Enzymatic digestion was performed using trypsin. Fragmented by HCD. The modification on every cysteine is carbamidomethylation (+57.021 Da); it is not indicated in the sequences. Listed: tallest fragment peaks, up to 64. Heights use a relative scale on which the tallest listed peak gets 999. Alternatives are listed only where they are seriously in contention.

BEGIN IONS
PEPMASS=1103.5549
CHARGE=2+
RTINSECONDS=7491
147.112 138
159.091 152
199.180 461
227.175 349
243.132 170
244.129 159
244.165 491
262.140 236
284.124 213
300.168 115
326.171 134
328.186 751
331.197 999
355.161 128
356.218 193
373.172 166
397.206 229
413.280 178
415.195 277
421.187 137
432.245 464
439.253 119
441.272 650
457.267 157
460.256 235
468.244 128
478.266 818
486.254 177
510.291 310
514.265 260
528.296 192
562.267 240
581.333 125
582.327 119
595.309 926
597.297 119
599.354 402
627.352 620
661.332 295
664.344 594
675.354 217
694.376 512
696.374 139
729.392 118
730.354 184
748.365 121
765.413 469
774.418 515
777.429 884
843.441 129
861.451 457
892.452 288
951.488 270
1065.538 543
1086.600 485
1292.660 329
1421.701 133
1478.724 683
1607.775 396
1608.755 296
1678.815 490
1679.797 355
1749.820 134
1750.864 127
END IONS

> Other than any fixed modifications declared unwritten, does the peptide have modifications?
No, none.

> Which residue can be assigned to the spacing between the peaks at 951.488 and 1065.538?
The separation is 114.050, consistent with asparagine (N) at residue mass 114.043.

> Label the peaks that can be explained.
mz,ion
147.112,y1
159.091,Imm-W
199.180,a2
227.175,b2
244.129,y2-18
262.140,y2
356.218,b3
373.172,internal-ETAA
432.245,y4
439.253,b4-18
457.267,b4
510.291,b5-18
528.296,b5
581.333,b6-18
595.309,y5
694.376,y6
765.413,y7
951.488,y8
1065.538,y9
1292.660,y11
1421.701,y12
1478.724,y13
1607.775,y14
1678.815,y15

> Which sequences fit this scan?
IIETAAEGENINWAVYGLDK - 0.99

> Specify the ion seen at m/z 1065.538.
The annotation at m/z 1065.538 is y9, which stands for the last 9 residues (NWAVYGLDK), charge 1+.

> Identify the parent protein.
DUF4340 domain-containing protein (Bd1026, Q6MP40, Bdellovibrio bacteriovorus), residues 96 to 115.

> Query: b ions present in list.
b2, b3, b4 and b5.

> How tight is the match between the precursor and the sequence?
The mass error is -0.1 ppm, as the calculated m/z is 1103.5550.